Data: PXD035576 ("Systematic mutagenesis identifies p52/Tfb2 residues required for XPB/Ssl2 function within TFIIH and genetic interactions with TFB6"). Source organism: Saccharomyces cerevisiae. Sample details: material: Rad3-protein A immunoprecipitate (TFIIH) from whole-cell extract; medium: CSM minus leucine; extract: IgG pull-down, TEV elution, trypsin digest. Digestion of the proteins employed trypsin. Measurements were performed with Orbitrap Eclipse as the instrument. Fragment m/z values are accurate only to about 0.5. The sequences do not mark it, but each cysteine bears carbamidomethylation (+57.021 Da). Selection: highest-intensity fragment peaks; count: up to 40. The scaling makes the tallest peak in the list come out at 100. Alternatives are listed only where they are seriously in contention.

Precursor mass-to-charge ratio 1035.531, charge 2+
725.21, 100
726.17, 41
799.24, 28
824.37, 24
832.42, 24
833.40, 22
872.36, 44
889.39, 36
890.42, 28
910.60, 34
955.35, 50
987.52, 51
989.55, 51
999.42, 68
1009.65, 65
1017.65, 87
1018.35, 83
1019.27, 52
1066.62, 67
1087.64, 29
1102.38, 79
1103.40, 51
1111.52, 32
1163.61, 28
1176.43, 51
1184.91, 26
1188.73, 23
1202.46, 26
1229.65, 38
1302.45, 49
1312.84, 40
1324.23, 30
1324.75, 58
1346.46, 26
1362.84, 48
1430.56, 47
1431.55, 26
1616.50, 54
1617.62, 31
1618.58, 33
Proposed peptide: IGLGIWQTVFMVGFGDMAK
Confidence in the match: 0.90
Competing matches: none
Elemental formula: C97H148N22O24S2; Explained intensity: 31%; Cleavages seen: 7 of 18; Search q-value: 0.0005; Protein match: Citrate/oxoglutarate carrier protein (YHM2, Q04013); Position in protein: 281-299; Residues whose order the peaks leave open: I1-I5, T8-V9, G13-K19
Explained peaks: 725.21: y7, 726.17: y7 iso1, 824.37: y8, 955.35: y9, 1102.38: y10, 1103.40: y10 iso1, 1302.45: y12, 1430.56: y13, 1431.55: y13 iso1, 1616.50: y14, 1617.62: y14 iso1